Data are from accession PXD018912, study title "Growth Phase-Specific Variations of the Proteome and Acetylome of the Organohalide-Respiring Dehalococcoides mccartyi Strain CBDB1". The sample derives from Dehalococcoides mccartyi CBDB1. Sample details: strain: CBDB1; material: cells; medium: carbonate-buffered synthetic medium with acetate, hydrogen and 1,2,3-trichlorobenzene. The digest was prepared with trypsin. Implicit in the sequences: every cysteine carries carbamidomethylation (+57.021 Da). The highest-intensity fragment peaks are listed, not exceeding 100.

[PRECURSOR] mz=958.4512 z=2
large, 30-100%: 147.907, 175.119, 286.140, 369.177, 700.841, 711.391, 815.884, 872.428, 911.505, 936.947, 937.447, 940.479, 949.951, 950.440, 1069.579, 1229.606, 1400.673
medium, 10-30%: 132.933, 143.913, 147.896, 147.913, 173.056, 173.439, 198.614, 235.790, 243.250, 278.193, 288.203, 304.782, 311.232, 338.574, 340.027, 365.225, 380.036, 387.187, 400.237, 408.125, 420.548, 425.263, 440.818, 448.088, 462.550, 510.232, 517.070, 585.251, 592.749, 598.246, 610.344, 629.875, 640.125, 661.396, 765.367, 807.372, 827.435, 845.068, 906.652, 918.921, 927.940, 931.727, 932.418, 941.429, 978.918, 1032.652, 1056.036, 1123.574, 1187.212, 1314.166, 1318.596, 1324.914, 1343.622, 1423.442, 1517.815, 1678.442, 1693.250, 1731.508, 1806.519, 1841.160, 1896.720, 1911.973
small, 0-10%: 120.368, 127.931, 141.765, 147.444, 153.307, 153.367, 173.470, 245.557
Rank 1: (carb)-ELTEGNCGTTVTGQHLR (confidence 0.90)
Precursor mass error: +1.3 ppm | Matched intensity: 29% | Bond coverage: 12 of 16 | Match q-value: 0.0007 | Taxon: Dehalococcoides mccartyi | Measured neutral mass: 1914.888 Da
Matched peaks: 173.056: b1; 175.119: y1; 286.140: b2; 288.203: y2; 369.177: b3-H2O; 387.187: b3; 425.263: y3; 610.344: y5; 700.841: y13++; 711.391: y6; 765.367: y14++; 807.372: y15-NH3++; 815.884: y15++; 872.428: y16++; 911.505: y8; 1069.579: y10; 1229.606: y11; 1400.673: y13